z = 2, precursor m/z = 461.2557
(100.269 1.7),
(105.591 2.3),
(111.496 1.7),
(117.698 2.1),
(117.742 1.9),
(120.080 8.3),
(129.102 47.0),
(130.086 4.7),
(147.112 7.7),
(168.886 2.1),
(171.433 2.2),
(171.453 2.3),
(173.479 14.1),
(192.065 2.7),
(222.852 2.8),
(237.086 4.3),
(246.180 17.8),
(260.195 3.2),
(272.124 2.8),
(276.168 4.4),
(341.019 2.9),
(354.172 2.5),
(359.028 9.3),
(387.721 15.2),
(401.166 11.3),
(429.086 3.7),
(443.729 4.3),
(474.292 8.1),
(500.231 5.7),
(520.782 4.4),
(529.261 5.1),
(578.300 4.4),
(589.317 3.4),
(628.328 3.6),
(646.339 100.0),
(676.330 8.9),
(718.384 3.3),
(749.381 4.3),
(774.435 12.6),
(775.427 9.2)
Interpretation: FKGDVEVK
Estimated confidence: very high
Lower-ranked matches: none
Elemental formula: C42H68N10O13; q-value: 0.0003; Source protein: Glyceraldehyde-3-phosphate dehydrogenase (SJAG_06622, T0S0Y2)
Ion assignments: Imm-F at 120.080, y1-H2O at 129.102, y1-NH3 at 130.086, y1 at 147.112, y2 at 246.180, internal-GDV at 272.124, b2 at 276.168, y7²⁺ at 387.721, internal-GDVE at 401.166, y4 at 474.292, y5 at 589.317, y6-H2O at 628.328, y6 at 646.339, b6 at 676.330, y7 at 774.435

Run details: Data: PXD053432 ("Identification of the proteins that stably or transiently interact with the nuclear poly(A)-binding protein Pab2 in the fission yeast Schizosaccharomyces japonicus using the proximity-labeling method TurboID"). The biological material was derived from Schizosaccharomyces japonicus. The sample: material: vegetative cells; genotype: Pab2-TurboID fusion; treatment: bait: Pab2-TurboID proximity labeling; extract: streptavidin enrichment of biotinylated proteins. Proteolytic enzyme: trypsin. Acquired on Orbitrap Fusion with HCD.